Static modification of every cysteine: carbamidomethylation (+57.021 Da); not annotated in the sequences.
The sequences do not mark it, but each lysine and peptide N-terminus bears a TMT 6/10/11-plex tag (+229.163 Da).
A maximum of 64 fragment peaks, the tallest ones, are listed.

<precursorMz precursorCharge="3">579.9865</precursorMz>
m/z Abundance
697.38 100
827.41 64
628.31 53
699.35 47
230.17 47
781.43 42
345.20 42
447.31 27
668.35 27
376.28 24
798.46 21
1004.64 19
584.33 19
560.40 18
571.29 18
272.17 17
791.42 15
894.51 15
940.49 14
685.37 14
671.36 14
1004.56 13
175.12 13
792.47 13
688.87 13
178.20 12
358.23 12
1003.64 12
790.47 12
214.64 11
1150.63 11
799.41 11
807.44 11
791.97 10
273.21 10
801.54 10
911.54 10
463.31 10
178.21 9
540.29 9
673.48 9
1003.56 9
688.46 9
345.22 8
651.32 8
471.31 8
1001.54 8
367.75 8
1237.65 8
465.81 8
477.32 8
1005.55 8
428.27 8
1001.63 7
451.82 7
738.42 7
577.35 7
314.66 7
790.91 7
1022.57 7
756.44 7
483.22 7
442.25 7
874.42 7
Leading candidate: DPEGAQILQERPR
Probability: 0.99
Next best: -
Modifications: only the fixed ones
Formula: C71[13C]4H125N22[15N]O24
Calculated monoisotopic mass: 1736.9372 Da
Precursor mass error: +0.2 ppm
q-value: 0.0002
Protein's organism: Mus musculus
Measured neutral mass: 1736.938 Da
Residues whose order the peaks leave open: Q9-E10
Matched peaks:
697.38,y12(2+)
827.41,b6
628.31,b4
699.35,b5
230.17,cleaved tag
781.43,y6-NH3
345.20,b1
668.35,y5-NH3
798.46,y6
584.33,y10(2+)
571.29,b3
272.17,y2
894.51,y7-NH3
940.49,b7
685.37,y5
671.36,a5
175.12,y1
688.87,y12-NH3(2+)
214.64,y3(2+)
1150.63,y10-NH3
799.41,a6
911.54,y7
540.29,y4-NH3
428.27,y3
1022.57,y8-NH3
483.22,internal-PEGAQ
442.25,b2

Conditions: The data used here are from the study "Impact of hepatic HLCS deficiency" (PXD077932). Taxon: Mus musculus. Sample details: run type: fraction series; material: liver; genotype: Hlcs floxed; time: 24 h fasted; tmt mix: eGFP-injected control and iCre-injected Hlcs liver knockout; fraction: 11. The enzyme used for digestion was trypsin. Note that the data were acquired on Orbitrap Fusion Lumos with HCD fragmentation.